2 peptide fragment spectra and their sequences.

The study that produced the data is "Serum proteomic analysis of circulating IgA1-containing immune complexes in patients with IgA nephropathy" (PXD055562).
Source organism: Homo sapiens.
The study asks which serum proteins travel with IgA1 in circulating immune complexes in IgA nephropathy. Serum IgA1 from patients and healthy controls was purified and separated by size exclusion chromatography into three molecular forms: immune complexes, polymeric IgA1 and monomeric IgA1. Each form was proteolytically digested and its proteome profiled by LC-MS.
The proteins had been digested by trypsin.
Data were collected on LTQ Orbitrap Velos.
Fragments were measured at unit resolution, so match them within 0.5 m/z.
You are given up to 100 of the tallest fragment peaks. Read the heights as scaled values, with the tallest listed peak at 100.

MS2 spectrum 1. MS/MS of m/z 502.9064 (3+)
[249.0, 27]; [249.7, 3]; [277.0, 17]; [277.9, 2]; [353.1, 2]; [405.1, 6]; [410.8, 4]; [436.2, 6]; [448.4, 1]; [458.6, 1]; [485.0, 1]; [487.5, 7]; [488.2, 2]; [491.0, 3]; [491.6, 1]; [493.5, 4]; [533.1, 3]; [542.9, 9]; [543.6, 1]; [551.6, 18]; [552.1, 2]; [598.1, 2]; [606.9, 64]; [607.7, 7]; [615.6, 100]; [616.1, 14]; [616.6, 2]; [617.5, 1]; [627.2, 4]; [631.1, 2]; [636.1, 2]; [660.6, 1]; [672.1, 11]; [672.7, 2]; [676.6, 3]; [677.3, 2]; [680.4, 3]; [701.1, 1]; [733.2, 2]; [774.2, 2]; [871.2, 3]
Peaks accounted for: 627.2 (y_5), 774.2 (y_6), 871.2 (y_7), 436.2 (y_7^2), 487.5 (y_8^2), 551.6 (y_9^2), 615.6 (y_10^2), 277.0 (b_2), 405.1 (b_3), 533.1 (b_4), 636.1 (b_5), 733.2 (b_6), 606.9 (y_10-18^2), 249.0 (a_2), 542.9 (y_9-18^2 or y_9-17^2)
Likeliest peptide: YLQQCPFDEHVK [99%]
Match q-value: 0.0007 | Termini: one end was not made by the enzyme

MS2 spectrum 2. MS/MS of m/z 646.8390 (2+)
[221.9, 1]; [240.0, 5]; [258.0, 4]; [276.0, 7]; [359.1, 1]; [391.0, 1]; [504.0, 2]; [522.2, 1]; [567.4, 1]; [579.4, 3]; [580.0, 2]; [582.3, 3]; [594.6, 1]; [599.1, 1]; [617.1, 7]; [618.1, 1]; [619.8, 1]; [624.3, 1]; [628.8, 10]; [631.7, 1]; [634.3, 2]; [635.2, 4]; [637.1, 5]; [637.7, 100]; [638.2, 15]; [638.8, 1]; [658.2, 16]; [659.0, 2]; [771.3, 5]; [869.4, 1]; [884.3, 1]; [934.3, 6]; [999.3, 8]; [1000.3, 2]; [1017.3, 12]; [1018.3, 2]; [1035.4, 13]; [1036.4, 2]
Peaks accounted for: 276.0 (y_2), 391.0 (y_3), 658.2 (y_6), 771.3 (y_7), 934.3 (y_8), 1035.4 (y_9), 582.3 (y_10^2), 359.1 (b_3), 522.2 (b_4), 635.2 (b_5), 1017.3 (b_9), 240.0 (b_2-18), 617.1 (b_5-18), 999.3 (b_9-18), 637.7 (precursor-18^2), 618.1 (b_5-18 13C), 659.0 (y_6 13C), 1036.4 (y_9 13C)
Likeliest peptide: EKTYLPAVDEK [99%]
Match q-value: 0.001 | Termini: one end was not made by the enzyme